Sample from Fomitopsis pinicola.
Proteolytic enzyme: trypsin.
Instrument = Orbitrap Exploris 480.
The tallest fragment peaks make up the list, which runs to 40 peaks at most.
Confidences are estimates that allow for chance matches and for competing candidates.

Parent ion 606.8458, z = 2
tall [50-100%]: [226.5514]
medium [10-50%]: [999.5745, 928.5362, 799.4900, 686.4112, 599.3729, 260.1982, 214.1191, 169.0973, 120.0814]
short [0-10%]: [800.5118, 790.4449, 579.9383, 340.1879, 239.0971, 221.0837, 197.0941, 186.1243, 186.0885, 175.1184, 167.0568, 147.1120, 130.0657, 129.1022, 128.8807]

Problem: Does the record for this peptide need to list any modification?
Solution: No, there is none to report.

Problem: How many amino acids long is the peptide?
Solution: It contains 11 residues.

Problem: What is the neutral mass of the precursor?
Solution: A neutral mass of 1211.677 Da follows from (m/z − 1.00728) × 2.

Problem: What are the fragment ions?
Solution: 214.1191: b2 | 686.4112: y6 | 599.3729: y5 | 799.4900: y7 | 999.5745: y9 | 928.5362: y8 | 260.1982: y2 | 129.1022: y1-H2O | 340.1879: int. PLE | 197.0941: b2-NH3 | 147.1120: y1 | 186.1243: a2

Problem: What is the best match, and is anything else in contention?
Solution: VNAELSPLELK
Confidence: high

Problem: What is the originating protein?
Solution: Kinesin-domain-containing protein (DAEQUDRAFT_728724, A0A165P3W7, Daedalea quercina), residues 340 to 350; the same sequence is also encoded elsewhere (other genes: 1).

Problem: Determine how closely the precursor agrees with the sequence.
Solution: theoretical_mz=606.8454; error=+0.7 ppm.

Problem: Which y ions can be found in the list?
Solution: y1, y2, y5, y6, y7, y8 and y9.

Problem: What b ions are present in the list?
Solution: b2.